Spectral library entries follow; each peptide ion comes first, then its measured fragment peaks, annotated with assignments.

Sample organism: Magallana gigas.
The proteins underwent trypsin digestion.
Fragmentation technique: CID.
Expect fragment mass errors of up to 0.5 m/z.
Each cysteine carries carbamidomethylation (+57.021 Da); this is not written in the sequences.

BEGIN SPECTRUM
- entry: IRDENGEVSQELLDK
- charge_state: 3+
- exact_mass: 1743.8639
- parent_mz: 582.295
MZ           INTENSITY    Ion
======================================
407.84       143          b7(2+) or y7-H2O(2+)
416.62       150          y7(2+)
448.44       122
457.35       298          b8(2+) or y8-H2O(2+)
466.33       222          y8(2+)
488.01       116
492.12       124
494.74       120
498.26       147
512.27       118
546.95       239
563.41       212
564.48       444          b10(2+)
570.04       529
570.67       430
572.59       483
573.35       1000
575.68       500
617.36       117          y5
622.43       126
629.41       159          b11(2+)
634.35       203
677.72       222
686.00       263          b12(2+)
687.25       165
688.34       148
694.49       273
712.48       172
733.56       134
742.46       249          b13(2+)
743.64       128
744.46       125
747.44       142
756.02       791
766.50       154
799.99       278          b14(2+)
814.32       232          b7
832.39       362          y7
861.42       113
913.40       185          b8
END SPECTRUM
Confidence: very high

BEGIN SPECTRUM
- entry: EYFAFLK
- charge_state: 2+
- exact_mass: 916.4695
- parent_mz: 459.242
MZ           INTENSITY    Ion
======================================
147.15       18           y1
221.17       16
242.21       17           y2-H2O
247.18       40
260.27       298          y2
275.15       56           b2-H2O
313.32       57           y5(2+)
320.95       41
393.00       42
394.13       43
399.32       18
407.38       507          y3
408.41       27           y3 13C
412.40       33
422.24       216          b3-H2O
423.26       16
440.25       27           b3
441.30       60
442.27       24
446.73       27
450.32       1000         parent-H2O(2+)
478.33       248          y4
479.30       22           y4 13C
493.22       434          b4-H2O
494.17       26           b4-H2O 13C
519.30       23
529.46       160
574.08       103
574.91       53
589.32       27
590.33       19
595.51       19
612.24       31
625.41       179          y5
626.36       19           y5 13C
640.28       386          b5-H2O
641.33       43
671.30       23
672.34       21
753.39       78           b6-H2O
END SPECTRUM
Confidence: very high

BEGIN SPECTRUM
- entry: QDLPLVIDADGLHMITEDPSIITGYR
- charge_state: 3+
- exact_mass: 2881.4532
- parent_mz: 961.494
MZ           INTENSITY    Ion
======================================
550.20       59
609.35       51           y5
649.43       80           b6-NH3
685.49       82           b13-H2O(2+)
751.21       76
807.64       111          b15-H2O(2+)
817.07       73
829.39       58
842.83       128          y23(3+)
860.24       56
866.16       122
875.14       60
880.08       103
880.69       55           y24(3+)
901.87       99           y16(2+)
902.58       78
903.64       67
906.52       177          y8
907.46       96           y8 13C
915.08       63
924.45       94
925.84       61
926.54       81
933.75       53
934.73       90
943.46       66
949.68       202
952.03       60
980.06       113          b18-H2O(2+)
995.06       94           y18(2+)
1021.58      99           y9
1052.68      314          y19(2+)
1109.20      569          y20(2+)
1148.66      50
1150.56      72           y10
1158.78      293          y21(2+)
1215.30      69           y22(2+)
1251.65      134          y11
1263.84      1000         y23(2+)
1320.30      133          y24(2+)
END SPECTRUM
Confidence: very high